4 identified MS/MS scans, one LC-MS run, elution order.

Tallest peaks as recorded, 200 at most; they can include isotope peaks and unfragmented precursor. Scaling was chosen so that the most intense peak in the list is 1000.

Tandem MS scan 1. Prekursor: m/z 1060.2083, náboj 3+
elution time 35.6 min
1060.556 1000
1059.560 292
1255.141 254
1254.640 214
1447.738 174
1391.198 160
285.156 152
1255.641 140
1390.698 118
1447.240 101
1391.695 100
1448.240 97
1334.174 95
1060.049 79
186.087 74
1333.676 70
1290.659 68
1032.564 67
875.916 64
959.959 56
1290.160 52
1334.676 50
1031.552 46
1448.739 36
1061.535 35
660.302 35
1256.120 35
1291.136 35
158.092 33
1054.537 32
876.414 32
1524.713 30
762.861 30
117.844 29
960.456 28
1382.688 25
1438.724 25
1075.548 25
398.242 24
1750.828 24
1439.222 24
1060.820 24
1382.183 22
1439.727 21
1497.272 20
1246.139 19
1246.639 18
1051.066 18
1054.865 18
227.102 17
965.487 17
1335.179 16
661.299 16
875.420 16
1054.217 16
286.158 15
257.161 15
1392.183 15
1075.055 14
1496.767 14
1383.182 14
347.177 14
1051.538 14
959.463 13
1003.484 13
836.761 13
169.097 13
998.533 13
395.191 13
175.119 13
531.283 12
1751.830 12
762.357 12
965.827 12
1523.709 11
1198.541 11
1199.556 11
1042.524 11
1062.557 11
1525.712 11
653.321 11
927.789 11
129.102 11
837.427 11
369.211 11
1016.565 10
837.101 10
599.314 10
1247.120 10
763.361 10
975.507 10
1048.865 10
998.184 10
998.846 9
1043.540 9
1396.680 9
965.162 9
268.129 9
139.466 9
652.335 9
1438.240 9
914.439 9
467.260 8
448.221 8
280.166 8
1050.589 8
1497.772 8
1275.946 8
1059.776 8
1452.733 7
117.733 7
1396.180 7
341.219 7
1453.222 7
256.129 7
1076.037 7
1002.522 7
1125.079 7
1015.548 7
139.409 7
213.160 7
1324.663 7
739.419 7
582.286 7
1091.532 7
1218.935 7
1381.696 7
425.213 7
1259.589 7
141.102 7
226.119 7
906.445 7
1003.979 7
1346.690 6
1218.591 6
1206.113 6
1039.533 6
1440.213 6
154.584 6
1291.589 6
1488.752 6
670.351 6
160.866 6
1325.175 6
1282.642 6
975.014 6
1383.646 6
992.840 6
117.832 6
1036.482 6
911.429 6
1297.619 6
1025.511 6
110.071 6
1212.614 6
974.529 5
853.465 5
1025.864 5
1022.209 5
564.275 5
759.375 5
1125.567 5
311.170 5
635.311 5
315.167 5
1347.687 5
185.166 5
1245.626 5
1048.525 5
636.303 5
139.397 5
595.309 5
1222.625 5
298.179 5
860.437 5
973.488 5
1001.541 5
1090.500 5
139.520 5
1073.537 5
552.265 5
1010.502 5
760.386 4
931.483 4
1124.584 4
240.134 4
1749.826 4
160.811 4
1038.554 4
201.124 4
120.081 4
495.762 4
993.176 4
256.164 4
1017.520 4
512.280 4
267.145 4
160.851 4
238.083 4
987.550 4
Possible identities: {"NAVLNSAPYVAEFARVEGLDAHNHSIQVR with an M+1 precursor": "90%"}
Monoisotopic mass: 3176.6115 Da
Matched peaks: 110.07 -> H immonium | 120.08 -> F immonium | 141.10 -> int AP-CO | 158.09 -> a2 | 169.10 -> int AP | 175.12 -> y1 | 185.17 -> int VL-CO | 186.09 -> b2 | 201.12 -> int SI | 213.16 -> int VL | 256.13 -> int SAP | 257.16 -> a3 | 267.15 -> b3-H2O | 268.13 -> b3-NH3 | 285.16 -> b3 | 286.16 -> b3 isotope | 315.17 -> int LNS | 341.22 -> int IQV | 398.24 -> b4 | 495.76 -> y8 2+ | 512.28 -> b5 | 531.28 -> y9 2+ | 582.29 -> b6-NH3 | 599.31 -> b6 | 652.34 -> b7-H2O | 653.32 -> b7-NH3 | 670.35 -> b7 | 739.42 -> y6 | 853.47 -> y7 | 965.16 -> y26 3+ | 965.49 -> y26 3+ isotope | 965.83 -> y26 3+ 2nd isotope | 973.49 -> y8-NH3 | 975.01 -> y17 2+ | 975.51 -> y17 2+ isotope | 998.18 -> y27 3+ | 1039.53 -> y18 2+ | 1043.54 -> y9-H2O | 1075.06 -> y19 2+ | 1075.55 -> y19 2+ isotope | 1124.58 -> y20 2+ | 1125.08 -> y20 2+ isotope | 1206.11 -> y21 2+ | 1245.63 -> y22-H2O 2+ | 1246.14 -> y22-NH3 2+ | 1246.64 -> y22-NH3 2+ isotope | 1254.64 -> y22 2+ | 1255.14 -> y22 2+ isotope | 1255.64 -> y22 2+ 2nd isotope | 1290.16 -> y23 2+ | 1290.66 -> y23 2+ isotope | 1324.66 -> y24-H2O 2+ | 1325.18 -> y24-H2O 2+ isotope | 1333.68 -> y24 2+ | 1334.17 -> y24 2+ isotope | 1334.68 -> y24 2+ 2nd isotope | 1335.18 -> y24 2+ 3rd isotope | 1346.69 -> y12 | 1347.69 -> y12 isotope | 1381.70 -> y25-H2O 2+ | 1382.18 -> y25-NH3 2+ | 1382.69 -> y25-NH3 2+ isotope | 1383.18 -> y25-NH3 2+ 2nd isotope | 1390.70 -> y25 2+ | 1391.20 -> y25 2+ isotope | 1391.70 -> y25 2+ 2nd isotope | 1438.24 -> y26-H2O 2+ | 1438.72 -> y26-NH3 2+ | 1439.22 -> y26-NH3 2+ isotope | 1439.73 -> y26-NH3 2+ 2nd isotope | 1447.24 -> y26 2+ | 1447.74 -> y26 2+ isotope | 1448.24 -> y26 2+ 2nd isotope | 1448.74 -> y26 2+ 3rd isotope | 1452.73 -> b27 2+ | 1496.77 -> y27 2+ | 1497.27 -> y27 2+ isotope | 1497.77 -> y27 2+ 2nd isotope

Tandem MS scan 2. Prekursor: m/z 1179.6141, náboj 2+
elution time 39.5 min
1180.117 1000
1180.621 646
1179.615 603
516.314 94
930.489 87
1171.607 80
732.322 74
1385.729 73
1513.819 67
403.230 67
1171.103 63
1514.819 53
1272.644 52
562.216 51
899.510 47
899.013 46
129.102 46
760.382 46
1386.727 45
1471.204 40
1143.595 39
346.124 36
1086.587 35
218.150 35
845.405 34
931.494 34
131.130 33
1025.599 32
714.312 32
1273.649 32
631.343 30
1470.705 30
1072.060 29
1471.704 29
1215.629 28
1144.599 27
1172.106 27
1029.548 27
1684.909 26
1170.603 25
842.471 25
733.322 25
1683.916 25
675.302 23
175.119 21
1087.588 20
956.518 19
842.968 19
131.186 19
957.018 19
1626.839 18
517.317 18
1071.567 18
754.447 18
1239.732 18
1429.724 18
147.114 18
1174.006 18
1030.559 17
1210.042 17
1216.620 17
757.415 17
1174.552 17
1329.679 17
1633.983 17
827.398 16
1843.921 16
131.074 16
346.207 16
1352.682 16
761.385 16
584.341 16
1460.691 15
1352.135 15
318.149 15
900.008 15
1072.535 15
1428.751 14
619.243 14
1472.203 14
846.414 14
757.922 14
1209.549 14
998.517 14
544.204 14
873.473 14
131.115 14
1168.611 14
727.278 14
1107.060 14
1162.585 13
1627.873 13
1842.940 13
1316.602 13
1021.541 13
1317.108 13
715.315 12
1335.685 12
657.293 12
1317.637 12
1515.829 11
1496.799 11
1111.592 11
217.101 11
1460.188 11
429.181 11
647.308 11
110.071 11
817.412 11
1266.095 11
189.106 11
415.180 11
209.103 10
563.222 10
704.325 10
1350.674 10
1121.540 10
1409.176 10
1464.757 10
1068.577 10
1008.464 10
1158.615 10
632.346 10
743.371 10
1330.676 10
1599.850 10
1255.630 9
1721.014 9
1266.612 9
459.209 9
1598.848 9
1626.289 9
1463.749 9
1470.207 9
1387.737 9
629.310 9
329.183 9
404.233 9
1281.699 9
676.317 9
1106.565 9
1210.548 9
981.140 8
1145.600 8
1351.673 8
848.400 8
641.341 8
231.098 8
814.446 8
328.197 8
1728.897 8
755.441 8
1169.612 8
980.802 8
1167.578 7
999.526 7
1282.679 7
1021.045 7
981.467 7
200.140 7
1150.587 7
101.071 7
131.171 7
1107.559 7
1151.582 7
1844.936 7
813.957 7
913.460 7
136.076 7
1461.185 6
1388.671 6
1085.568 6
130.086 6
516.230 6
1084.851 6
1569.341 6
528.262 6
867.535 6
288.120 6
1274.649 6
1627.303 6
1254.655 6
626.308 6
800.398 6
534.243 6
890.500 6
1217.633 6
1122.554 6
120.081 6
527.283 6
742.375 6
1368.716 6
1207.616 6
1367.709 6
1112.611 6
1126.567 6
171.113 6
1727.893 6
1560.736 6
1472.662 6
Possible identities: {"CITEDLGIKLENVGIEDLGQAK": "99%"}
Monoisotopic mass: 2357.2148 Da | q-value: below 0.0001
Matched peaks: 101.07 -> Q immonium | 129.10 -> y1-H2O | 130.09 -> y1-NH3 | 147.11 -> y1 | 171.11 -> int LG | 189.11 -> a2 | 200.14 -> y2-H2O | 217.10 -> b2 | 218.15 -> y2 | 231.10 -> int TE | 318.15 -> b3 | 328.20 -> y3-H2O | 329.18 -> y3-NH3 | 346.12 -> int TED | 346.21 -> y3 | 403.23 -> y4 | 404.23 -> y4 isotope | 415.18 -> int EDLG | 429.18 -> b4-H2O | 459.21 -> int ITED | 516.31 -> y5 | 517.32 -> y5 isotope | 544.20 -> b5-H2O | 562.22 -> b5 | 563.22 -> b5 isotope | 631.34 -> y6 | 632.35 -> y6 isotope | 647.31 -> a6 | 657.29 -> b6-H2O | 675.30 -> b6 | 704.33 -> a7 | 714.31 -> b7-H2O | 715.32 -> b7-H2O isotope | 732.32 -> b7 | 733.32 -> b7 isotope | 742.38 -> y7-H2O | 757.42 -> y14 2+ | 757.92 -> y14 2+ isotope | 760.38 -> y7 | 761.39 -> y7 isotope | 813.96 -> y15 2+ | 817.41 -> a8 | 827.40 -> b8-H2O | 842.47 -> y16 2+ | 842.97 -> y16 2+ isotope | 845.41 -> b8 | 846.41 -> b8 isotope | 873.47 -> y8 | 890.50 -> y17-NH3 2+ | 899.01 -> y17 2+ | 899.51 -> y17 2+ isotope | 900.01 -> y17 2+ 2nd isotope | 913.46 -> y9-NH3 | 930.49 -> y9 | 931.49 -> y9 isotope | 956.52 -> y18 2+ | 957.02 -> y18 2+ isotope | 1021.05 -> y19 2+ | 1021.54 -> y19 2+ isotope | 1029.55 -> y10 | 1030.56 -> y10 isotope | 1068.58 -> b10-H2O | 1071.57 -> y20 2+ | 1072.06 -> y20 2+ isotope | 1086.59 -> b10 | 1087.59 -> b10 isotope | 1106.57 -> b21 2+ | 1107.06 -> b21 2+ isotope | 1107.56 -> b21 2+ 2nd isotope | 1126.57 -> y11-NH3 | 1143.60 -> y11 | 1144.60 -> y11 isotope | 1145.60 -> y11 2nd isotope | 1170.60 -> p-H2O 2+ | 1171.10 -> p-NH3 2+ | 1171.61 -> p-NH3 2+ isotope | 1172.11 -> p-NH3 2+ 2nd isotope | 1179.62 -> p 2+ | 1180.12 -> p 2+ isotope | 1180.62 -> p 2+ 2nd isotope | 1215.63 -> b11 | 1255.63 -> y12-NH3 | 1272.64 -> y12 | 1273.65 -> y12 isotope | 1274.65 -> y12 2nd isotope | 1329.68 -> b12 | 1330.68 -> b12 isotope | 1367.71 -> y13-H2O | 1368.72 -> y13-NH3 | 1385.73 -> y13 | 1386.73 -> y13 isotope | 1387.74 -> y13 2nd isotope | 1428.75 -> b13 | 1496.80 -> y14-NH3 | 1513.82 -> y14 | 1514.82 -> y14 isotope | 1515.83 -> y14 2nd isotope | 1598.85 -> b15 | 1599.85 -> b15 isotope | 1683.92 -> y16 | 1684.91 -> y16 isotope | 1727.89 -> b16 | 1728.90 -> b16 isotope | 1842.94 -> b17

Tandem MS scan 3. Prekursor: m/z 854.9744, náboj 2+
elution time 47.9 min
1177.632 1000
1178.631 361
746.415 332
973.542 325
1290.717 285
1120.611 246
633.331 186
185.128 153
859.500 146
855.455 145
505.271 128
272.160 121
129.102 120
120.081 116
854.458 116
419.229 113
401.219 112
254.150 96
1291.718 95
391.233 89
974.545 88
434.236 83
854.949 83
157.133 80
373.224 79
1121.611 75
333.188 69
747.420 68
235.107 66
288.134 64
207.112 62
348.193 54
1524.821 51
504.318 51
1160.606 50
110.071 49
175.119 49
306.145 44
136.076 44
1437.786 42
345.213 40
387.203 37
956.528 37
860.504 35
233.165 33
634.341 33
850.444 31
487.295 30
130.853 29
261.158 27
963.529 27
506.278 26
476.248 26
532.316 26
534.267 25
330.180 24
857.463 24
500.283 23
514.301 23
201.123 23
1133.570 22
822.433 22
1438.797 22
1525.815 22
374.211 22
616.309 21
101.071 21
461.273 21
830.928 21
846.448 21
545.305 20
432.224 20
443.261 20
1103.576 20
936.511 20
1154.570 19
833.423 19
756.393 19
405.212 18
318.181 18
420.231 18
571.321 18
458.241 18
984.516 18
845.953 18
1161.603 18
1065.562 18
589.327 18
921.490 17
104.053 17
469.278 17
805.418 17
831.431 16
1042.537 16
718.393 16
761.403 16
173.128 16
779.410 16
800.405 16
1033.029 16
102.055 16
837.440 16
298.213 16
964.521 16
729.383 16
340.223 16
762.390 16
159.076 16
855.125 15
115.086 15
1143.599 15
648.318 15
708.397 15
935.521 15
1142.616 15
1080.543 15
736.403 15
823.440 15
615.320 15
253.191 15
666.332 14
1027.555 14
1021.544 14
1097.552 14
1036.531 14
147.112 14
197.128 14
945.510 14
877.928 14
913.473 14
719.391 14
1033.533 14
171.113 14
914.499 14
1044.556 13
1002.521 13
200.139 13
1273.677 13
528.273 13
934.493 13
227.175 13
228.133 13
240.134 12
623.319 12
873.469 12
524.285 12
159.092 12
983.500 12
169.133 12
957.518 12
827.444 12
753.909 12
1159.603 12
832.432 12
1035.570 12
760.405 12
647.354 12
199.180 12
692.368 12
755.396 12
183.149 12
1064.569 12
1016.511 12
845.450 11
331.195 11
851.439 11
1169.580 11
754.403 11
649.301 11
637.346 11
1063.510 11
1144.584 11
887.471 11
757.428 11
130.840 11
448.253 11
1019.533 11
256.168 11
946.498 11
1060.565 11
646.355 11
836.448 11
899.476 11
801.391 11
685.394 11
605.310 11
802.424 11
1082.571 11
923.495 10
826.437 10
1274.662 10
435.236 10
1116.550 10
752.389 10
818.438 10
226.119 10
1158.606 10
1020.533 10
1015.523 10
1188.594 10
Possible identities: {"LASFLGFNILQATGTR": "99%"}
Monoisotopic mass: 1707.9308 Da | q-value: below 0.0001
Matched peaks: 101.07 -> Q immonium | 120.08 -> F immonium | 157.13 -> a2 | 159.08 -> int AS | 171.11 -> int LG | 175.12 -> y1 | 185.13 -> b2 | 199.18 -> int IL-CO | 200.14 -> int NI-CO | 207.11 -> int SF-CO | 227.18 -> int IL | 228.13 -> int NI | 233.17 -> int FL-CO | 235.11 -> int SF | 254.15 -> b3-H2O | 261.16 -> int FL | 272.16 -> b3 | 288.13 -> int ASF-H2O | 306.15 -> int ASF | 318.18 -> int FLG | 330.18 -> int SFL-H2O | 333.19 -> y3 | 348.19 -> int SFL | 391.23 -> a4 | 401.22 -> b4-H2O | 405.21 -> int SFLG | 419.23 -> b4 | 420.23 -> b4 isotope | 432.22 -> int LGFN | 434.24 -> y4 | 435.24 -> y4 isotope | 469.28 -> int NILQ | 504.32 -> a5 | 505.27 -> y5 | 506.28 -> y5 isotope | 514.30 -> b5-H2O | 532.32 -> b5 | 571.32 -> b6-H2O | 615.32 -> y6-H2O | 616.31 -> y6-NH3 | 633.33 -> y6 | 637.35 -> y12-NH3 2+ | 718.39 -> b7-H2O | 719.39 -> b7-H2O isotope | 729.38 -> y7-NH3 | 736.40 -> b7 | 746.42 -> y7 | 747.42 -> y7 isotope | 753.91 -> y14-H2O 2+ | 833.42 -> b8-NH3 | 850.44 -> b8 | 859.50 -> y8 | 860.50 -> y8 isotope | 946.50 -> b9-NH3 | 963.53 -> b9 | 973.54 -> y9 | 974.55 -> y9 isotope | 1103.58 -> y10-NH3 | 1120.61 -> y10 | 1121.61 -> y10 isotope | 1160.61 -> y11-NH3 | 1161.60 -> y11-NH3 isotope | 1177.63 -> y11 | 1178.63 -> y11 isotope | 1290.72 -> y12 | 1291.72 -> y12 isotope | 1437.79 -> y13 | 1438.80 -> y13 isotope | 1524.82 -> y14 | 1525.82 -> y14 isotope

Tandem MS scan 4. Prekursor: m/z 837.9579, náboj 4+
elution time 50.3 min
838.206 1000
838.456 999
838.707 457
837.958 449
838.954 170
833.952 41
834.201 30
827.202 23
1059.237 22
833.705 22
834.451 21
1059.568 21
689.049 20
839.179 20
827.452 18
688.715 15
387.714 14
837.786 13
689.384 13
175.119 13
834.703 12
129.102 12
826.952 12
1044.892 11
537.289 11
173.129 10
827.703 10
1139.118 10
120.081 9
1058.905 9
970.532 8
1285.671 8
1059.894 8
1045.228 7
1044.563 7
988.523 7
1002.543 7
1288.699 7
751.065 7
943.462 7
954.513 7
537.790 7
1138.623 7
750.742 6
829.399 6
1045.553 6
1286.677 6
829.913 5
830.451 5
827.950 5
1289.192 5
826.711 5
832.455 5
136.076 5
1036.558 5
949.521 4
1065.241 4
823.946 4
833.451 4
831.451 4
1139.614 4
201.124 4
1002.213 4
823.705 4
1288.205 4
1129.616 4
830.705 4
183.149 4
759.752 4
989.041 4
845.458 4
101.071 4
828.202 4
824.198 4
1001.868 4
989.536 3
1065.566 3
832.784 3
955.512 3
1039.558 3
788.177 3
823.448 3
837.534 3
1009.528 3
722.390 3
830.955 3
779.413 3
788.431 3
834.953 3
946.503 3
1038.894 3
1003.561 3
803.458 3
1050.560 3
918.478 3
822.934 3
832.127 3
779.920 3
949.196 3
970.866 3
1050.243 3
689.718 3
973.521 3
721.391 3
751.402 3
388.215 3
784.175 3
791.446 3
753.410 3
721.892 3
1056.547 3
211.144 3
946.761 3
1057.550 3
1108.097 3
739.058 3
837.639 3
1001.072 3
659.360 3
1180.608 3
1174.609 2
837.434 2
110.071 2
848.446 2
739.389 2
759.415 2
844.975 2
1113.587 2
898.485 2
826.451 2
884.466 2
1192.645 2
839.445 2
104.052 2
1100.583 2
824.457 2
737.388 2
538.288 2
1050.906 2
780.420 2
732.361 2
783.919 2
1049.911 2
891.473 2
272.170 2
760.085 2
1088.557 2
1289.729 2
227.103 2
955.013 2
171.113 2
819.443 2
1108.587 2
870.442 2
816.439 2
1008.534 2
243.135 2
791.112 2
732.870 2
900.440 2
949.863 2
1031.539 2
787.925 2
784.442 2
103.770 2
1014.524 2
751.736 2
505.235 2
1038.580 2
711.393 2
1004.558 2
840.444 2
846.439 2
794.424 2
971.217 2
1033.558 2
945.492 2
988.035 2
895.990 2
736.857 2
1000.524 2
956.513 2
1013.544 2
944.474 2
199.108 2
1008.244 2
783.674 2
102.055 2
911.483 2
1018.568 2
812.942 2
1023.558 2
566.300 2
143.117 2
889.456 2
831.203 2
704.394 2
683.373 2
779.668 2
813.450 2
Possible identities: {"TVQSALTIREADRIVHALTAELGELRNSER": "90%"}
Monoisotopic mass: 3347.7910 Da | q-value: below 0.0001
Matched peaks: 101.07 -> Q immonium | 102.06 -> E immonium | 110.07 -> H immonium | 173.13 -> a2 | 175.12 -> y1 | 201.12 -> b2 | 387.71 -> y6 2+ | 388.22 -> y6 2+ isotope | 505.24 -> y4 | 537.29 -> y9 2+ | 537.79 -> y9 2+ isotope | 538.29 -> y9 2+ 2nd isotope | 683.37 -> b7-H2O | 688.72 -> y18 3+ | 689.05 -> y18 3+ isotope | 689.38 -> y18 3+ 2nd isotope | 689.72 -> y18 3+ 3rd isotope | 721.39 -> b13 2+ | 721.89 -> b13 2+ isotope | 722.39 -> b13 2+ 2nd isotope | 750.74 -> y20 3+ | 759.42 -> b21 3+ | 759.75 -> b21 3+ isotope | 760.09 -> b21 3+ 2nd isotope | 787.93 -> y28 4+ | 788.18 -> y28 4+ isotope | 788.43 -> y28 4+ 2nd isotope | 833.71 -> p-NH3 4+ | 833.95 -> p-NH3 4+ isotope | 834.20 -> p-NH3 4+ 2nd isotope | 834.45 -> p-NH3 4+ 3rd isotope | 837.96 -> p 4+ | 838.21 -> p 4+ isotope | 838.46 -> p 4+ 2nd isotope | 838.71 -> p 4+ 3rd isotope | 848.45 -> y15 2+ | 889.46 -> y16-NH3 2+ | 895.99 -> b16 2+ | 943.46 -> y8-NH3 | 944.47 -> y8-NH3 isotope | 954.51 -> y17 2+ | 955.01 -> y17 2+ isotope | 955.51 -> y17 2+ 2nd isotope | 1023.56 -> y18-H2O 2+ | 1038.58 -> b19 2+ | 1056.55 -> y9-NH3 | 1057.55 -> y9-NH3 isotope | 1058.91 -> b29 3+ | 1059.24 -> b29 3+ isotope | 1059.57 -> b29 3+ 2nd isotope | 1059.89 -> b29 3+ 3rd isotope | 1129.62 -> b21-H2O 2+ | 1138.62 -> b21 2+ | 1139.12 -> b21 2+ isotope | 1139.61 -> b21 2+ 2nd isotope | 1285.67 -> b12 | 1286.68 -> b12 isotope | 1288.21 -> b24 2+ | 1288.70 -> b24 2+ isotope | 1289.19 -> b24 2+ 2nd isotope

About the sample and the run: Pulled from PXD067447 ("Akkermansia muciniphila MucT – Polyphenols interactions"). This one is from Akkermansia muciniphila ATCC BAA-835. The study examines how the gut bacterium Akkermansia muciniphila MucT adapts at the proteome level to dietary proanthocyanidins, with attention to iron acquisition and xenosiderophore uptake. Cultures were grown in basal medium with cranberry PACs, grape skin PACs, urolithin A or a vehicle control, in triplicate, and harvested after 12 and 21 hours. Digested with trypsin. MS instrument: Orbitrap Exploris 480 | fragmentation: HCD.